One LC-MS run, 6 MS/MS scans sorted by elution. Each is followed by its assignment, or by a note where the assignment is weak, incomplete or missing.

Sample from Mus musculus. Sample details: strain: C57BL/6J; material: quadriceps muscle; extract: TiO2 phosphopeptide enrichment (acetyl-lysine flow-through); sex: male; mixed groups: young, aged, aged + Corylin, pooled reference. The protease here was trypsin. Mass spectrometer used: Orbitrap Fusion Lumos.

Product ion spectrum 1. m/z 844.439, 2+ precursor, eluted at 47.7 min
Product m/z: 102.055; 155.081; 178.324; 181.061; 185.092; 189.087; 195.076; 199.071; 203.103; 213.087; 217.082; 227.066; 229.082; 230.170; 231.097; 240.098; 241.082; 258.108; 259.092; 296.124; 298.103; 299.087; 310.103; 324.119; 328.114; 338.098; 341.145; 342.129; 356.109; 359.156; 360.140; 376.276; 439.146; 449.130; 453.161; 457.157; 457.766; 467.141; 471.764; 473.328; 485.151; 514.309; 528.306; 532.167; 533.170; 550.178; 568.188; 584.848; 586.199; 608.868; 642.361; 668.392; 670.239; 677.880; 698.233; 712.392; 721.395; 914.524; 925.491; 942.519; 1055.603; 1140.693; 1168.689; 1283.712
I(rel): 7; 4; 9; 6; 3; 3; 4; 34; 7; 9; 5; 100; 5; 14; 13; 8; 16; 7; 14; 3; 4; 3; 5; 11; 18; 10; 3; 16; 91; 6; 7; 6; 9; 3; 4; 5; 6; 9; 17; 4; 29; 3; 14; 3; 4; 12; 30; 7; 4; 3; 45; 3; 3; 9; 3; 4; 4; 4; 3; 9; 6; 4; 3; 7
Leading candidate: not identified
Observed mass: 1686.863 Da

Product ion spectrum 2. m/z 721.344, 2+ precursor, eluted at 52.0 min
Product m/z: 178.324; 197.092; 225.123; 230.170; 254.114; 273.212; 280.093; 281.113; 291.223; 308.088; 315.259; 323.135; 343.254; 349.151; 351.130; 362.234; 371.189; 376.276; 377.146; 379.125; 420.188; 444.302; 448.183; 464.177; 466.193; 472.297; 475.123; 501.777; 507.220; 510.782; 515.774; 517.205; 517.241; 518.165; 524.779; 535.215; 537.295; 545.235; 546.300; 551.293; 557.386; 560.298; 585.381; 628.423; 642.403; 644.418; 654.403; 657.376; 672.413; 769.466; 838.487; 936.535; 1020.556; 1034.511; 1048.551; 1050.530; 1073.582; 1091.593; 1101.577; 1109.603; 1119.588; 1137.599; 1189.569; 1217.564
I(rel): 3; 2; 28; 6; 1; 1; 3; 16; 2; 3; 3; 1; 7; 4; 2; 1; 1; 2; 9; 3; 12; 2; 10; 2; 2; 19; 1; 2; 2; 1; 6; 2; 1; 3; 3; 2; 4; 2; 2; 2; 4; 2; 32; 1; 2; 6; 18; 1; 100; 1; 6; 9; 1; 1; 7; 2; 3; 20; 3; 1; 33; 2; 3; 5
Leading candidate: unassigned
Observed mass: 1440.673 Da

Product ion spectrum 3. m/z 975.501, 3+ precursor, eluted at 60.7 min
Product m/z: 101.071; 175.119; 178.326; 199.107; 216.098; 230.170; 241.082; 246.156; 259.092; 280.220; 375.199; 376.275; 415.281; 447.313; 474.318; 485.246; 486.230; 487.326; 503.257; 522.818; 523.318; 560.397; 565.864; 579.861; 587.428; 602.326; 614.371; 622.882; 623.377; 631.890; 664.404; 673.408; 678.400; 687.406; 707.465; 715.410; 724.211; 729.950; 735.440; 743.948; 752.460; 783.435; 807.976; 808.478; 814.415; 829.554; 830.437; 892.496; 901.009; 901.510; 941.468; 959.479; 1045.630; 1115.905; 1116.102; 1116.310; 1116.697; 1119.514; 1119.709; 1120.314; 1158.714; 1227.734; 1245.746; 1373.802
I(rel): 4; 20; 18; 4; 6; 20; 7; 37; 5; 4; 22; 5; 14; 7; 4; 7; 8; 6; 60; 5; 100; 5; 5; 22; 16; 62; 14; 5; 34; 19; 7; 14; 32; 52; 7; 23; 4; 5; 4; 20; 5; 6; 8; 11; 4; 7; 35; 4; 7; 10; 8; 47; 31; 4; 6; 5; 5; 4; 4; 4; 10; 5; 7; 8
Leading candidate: (tmt)-K(tmt)LETDLTQLQSEVEDAC(mmts)RDAR [90%]
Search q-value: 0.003 | Protein: Myosin-3 (Myh3, P13541) | Residues: 1730-1750 | Observed mass: 2923.481 Da | Residues the ladder does not order: L2-E3, T4-D5, T7-D19
Matched peaks: imm. Q 101.071 | y1+ 175.119 | intact tag 230.170 | y2+ 246.156 | b3++ 415.281 | b5++ 523.318 | b6++ 579.861 | b1+ 587.428 | b3+ 829.554 | b5+ 1045.630 | b6+ 1158.714

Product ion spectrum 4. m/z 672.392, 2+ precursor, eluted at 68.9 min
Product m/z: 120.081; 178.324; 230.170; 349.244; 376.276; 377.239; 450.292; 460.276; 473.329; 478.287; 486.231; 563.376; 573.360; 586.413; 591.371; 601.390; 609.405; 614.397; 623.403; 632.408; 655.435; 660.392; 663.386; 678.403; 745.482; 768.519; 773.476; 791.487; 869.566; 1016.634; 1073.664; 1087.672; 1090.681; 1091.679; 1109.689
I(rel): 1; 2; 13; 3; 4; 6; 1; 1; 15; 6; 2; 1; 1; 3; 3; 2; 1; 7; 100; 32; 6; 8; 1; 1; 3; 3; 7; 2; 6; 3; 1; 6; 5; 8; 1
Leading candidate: (tmt)-FTIS(ph)LPK(tmt) [95%]
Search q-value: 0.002 | Protein: Periaxin (Prx, O55103) | Residues: 910-916 | Observed mass: 1342.769 Da | Residues the ladder does not order: none
Matched peaks: imm. F 120.081 | intact tag 230.170 | a1+ 349.244 | y1+ 376.276 | b1+ 377.239 | a2+ 450.292 | b2-H2O+ 460.276 | y2+ 473.329 | b2+ 478.287 | a3+ 563.376 | b3-H2O+ 573.360 | y3+ 586.413 | b3+ 591.371 | parent-H3PO4++ 623.403 | y4-H3PO4+ 655.435 | b4-H3PO4+ 660.392 | parent-H2O++ 663.386 | y5-H3PO4+ 768.519 | b5-H3PO4+ 773.476 | y6-H3PO4+ 869.566

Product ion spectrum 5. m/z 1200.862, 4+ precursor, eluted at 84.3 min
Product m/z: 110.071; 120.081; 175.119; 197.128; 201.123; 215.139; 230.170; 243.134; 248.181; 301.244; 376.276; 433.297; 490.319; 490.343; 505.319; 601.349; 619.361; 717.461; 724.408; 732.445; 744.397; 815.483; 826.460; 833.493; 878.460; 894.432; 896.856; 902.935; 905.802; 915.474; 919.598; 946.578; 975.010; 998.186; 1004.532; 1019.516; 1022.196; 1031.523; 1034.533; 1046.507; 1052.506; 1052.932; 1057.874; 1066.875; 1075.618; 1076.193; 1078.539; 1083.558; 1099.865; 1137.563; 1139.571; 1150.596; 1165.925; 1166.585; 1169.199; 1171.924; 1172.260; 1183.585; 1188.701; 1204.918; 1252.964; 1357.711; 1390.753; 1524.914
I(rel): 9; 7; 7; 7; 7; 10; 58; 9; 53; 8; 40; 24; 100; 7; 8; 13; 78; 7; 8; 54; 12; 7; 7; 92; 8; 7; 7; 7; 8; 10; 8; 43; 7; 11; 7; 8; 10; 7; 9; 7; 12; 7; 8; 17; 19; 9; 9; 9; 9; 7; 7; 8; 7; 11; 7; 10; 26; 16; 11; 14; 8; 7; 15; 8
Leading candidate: unidentified
Observed mass: 4799.419 Da

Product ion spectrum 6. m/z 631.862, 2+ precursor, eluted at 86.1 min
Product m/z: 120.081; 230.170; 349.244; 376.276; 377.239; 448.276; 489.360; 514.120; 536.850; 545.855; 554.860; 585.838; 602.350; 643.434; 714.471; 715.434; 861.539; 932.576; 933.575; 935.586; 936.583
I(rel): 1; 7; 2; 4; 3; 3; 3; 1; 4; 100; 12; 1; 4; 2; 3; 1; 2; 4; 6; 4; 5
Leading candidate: no confident match
Observed mass: 1261.709 Da